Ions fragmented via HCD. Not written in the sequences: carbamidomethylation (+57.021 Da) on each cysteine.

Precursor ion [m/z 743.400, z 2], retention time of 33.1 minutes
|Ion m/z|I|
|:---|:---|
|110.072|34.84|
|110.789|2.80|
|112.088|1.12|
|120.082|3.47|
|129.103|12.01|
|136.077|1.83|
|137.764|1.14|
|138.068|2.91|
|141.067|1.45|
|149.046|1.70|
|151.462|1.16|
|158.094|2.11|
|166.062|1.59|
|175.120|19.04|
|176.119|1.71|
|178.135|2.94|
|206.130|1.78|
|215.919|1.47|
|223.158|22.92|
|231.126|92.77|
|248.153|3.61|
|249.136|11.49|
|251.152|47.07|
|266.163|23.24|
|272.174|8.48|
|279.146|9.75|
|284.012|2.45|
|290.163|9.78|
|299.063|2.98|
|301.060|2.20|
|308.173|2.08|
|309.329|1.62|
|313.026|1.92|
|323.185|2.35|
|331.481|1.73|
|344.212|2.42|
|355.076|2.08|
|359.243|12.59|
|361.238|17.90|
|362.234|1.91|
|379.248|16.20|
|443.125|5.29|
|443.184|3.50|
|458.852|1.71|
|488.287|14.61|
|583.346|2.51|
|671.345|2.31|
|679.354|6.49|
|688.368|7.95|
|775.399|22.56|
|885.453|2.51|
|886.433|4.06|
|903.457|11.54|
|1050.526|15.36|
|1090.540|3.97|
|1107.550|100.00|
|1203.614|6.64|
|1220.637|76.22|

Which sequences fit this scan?
KHLGFQSAEEALR - 0.99

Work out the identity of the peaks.
  110.072 imm(H)
  112.088 imm(R-NH3)
  120.082 imm(F)
  158.094 y1-NH3
  175.120 y1
  223.158 int(HL-CO)
  248.153 b2-H2O
  249.136 b2-NH3
  251.152 int(HL)
  266.163 b2
  308.173 int(HLG)
  359.243 y3
  361.238 b3-H2O
  379.248 b3
  488.287 y4
  671.345 y6-NH3
  679.354 y12^2
  688.368 y6
  775.399 y7
  885.453 y8-H2O
  886.433 y8-NH3
  903.457 y8
  1050.526 y9
  1107.550 y10
  1203.614 y11-NH3
  1220.637 y11

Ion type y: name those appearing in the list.
y1, y3, y4, y6, y7, y8, y9, y10, y11 and y12.